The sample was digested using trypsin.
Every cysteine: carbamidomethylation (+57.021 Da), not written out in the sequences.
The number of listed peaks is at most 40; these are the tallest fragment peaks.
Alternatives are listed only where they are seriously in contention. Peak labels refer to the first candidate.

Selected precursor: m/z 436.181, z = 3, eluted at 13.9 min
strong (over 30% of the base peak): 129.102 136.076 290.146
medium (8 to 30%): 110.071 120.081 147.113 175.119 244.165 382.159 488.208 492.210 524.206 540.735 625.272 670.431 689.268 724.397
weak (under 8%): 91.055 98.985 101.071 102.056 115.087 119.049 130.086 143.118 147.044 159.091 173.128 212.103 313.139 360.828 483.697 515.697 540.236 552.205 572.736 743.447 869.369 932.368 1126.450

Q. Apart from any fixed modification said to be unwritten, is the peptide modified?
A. Yes, list oxidation on M7.

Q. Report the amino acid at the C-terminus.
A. R (arginine).

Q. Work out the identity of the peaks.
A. 175.119 = y1; 290.146 = y2; 552.205 = y4; 689.268 = y5; 932.368 = y7; 488.208 = y4-64; 625.272 = y5-64; 212.103 = int(PN); 110.071 = immonium H; 136.076 = immonium Y; 159.091 = immonium W

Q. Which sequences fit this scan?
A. YPNGWHM(+15.99)DDR
Probability: 99%

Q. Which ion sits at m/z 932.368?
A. m/z 932.368 is y7: the last 7 residues (GWHMDDR), charge 1+.

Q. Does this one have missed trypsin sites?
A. Count: 0.

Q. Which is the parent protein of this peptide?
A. Uncharacterized protein (SMACR_07629, A0A8S8ZY39), residues 18 to 27.